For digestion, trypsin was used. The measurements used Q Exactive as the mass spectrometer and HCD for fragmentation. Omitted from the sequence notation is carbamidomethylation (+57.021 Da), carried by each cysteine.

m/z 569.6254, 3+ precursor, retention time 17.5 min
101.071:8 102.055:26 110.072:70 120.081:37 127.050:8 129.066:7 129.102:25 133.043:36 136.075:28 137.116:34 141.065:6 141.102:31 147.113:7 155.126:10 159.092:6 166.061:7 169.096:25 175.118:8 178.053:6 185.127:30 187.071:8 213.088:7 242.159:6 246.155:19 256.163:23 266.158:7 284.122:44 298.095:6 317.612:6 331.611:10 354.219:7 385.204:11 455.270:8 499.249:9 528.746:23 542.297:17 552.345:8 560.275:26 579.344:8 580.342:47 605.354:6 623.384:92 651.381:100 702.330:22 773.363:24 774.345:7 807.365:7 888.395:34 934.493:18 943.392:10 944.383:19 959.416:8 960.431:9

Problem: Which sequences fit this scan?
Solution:
* R[Label:13C(6)15N(4)]VGLSGAPADACSTAQK[Label:13C(6)15N(2)] (99%)

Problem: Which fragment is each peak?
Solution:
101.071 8 imm Q
102.055 26 ?
110.072 70 ?
120.081 37 ?
127.050 8 ?
129.066 7 ?
129.102 25 ?
133.043 36 imm C(cam)
136.075 28 ?
137.116 34 y1-18
141.065 6 ?
141.102 31 ?
147.113 7 ?
155.126 10 y1
159.092 6 ?
166.061 7 ?
169.096 25 ?
175.118 8 ?
178.053 6 ?
185.127 30 ?
187.071 8 ?
213.088 7 ?
242.159 6 ?
246.155 19 ?
256.163 23 ?
266.158 7 y2-17
284.122 44 int. PAD
298.095 6 ?
317.612 6 ?
331.611 10 ?
354.219 7 y3
385.204 11 ?
455.270 8 y4
499.249 9 ?
528.746 23 y10^2
542.297 17 y5
552.345 8 a6
560.275 26 ?
579.344 8 ?
580.342 47 b6
605.354 6 ?
623.384 92 a7
651.381 100 b7
702.330 22 y6
773.363 24 y7
774.345 7 ?
807.365 7 ?
888.395 34 y8
934.493 18 b10
943.392 10 ?
944.383 19 ?
959.416 8 y9
960.431 9 ?

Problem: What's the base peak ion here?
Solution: That's b7 at m/z 651.381, in other words the first 7 residues (RVGLSGA), charge 1+.

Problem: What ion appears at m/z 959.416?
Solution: You are looking at y9 at m/z 959.416, which corresponds to the last 9 residues (ADACSTAQK), charge 1+.